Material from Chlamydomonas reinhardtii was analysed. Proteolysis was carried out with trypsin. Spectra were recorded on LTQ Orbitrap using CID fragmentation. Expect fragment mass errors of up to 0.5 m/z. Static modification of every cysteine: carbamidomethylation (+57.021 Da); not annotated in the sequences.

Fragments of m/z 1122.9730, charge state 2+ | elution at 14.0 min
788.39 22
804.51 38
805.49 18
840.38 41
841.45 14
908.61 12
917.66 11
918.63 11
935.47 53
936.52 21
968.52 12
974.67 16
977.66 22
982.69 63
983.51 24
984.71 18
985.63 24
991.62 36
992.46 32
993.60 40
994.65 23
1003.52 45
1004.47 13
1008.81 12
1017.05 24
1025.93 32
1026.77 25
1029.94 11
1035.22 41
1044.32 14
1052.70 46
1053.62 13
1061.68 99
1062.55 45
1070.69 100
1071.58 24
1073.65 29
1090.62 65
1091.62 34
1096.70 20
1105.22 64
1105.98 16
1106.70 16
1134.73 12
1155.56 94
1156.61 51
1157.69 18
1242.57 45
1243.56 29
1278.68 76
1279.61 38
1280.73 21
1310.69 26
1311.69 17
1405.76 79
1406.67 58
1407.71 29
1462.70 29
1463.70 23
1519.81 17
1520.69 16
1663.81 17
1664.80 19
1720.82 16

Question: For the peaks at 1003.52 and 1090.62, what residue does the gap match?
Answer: The observed gap, 87.10, agrees with the residue mass of serine (S), 87.03.

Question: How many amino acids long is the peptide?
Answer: 25 residues.

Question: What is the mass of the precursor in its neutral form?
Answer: Using (m/z − 1.00728) × 2, the mass is 2243.931 Da.

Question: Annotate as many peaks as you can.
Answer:
* 1070.69 = b(24)++
* 1155.56 = b(12)+
* 1405.76 = b(14)+
* 1090.62 = y(13)+
* 1406.67 = b(14)+ isotope
* 935.47 = b(10)+
* 1156.61 = b(12)+ isotope
* 1242.57 = b(13)+
* 1003.52 = y(12)+
* 1035.22 = b(23)++
* 840.38 = y(11)+
* 993.60 = y(23)++
* 991.62 = b(22)++
* 1091.62 = y(13)+ isotope
* 1243.56 = b(13)+ isotope
* 1462.70 = b(15)+
* 1073.65 = y(24)++
* 1310.69 = y(15)+
* 1463.70 = b(15)+ isotope
* 788.39 = b(9)+
* 936.52 = b(10)+ isotope
* 1664.80 = b(18)+ isotope
* 1519.81 = b(16)+
* 1663.81 = b(18)+
* 1311.69 = y(15)+ isotope
* 1720.82 = b(19)+
* 1520.69 = b(16)+ isotope
* 841.45 = y(11)+ isotope
* 1004.47 = y(12)+ isotope

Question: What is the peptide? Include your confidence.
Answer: {"VCGRGGGGSFGYSYGGGSGGGFSAS": 0.99}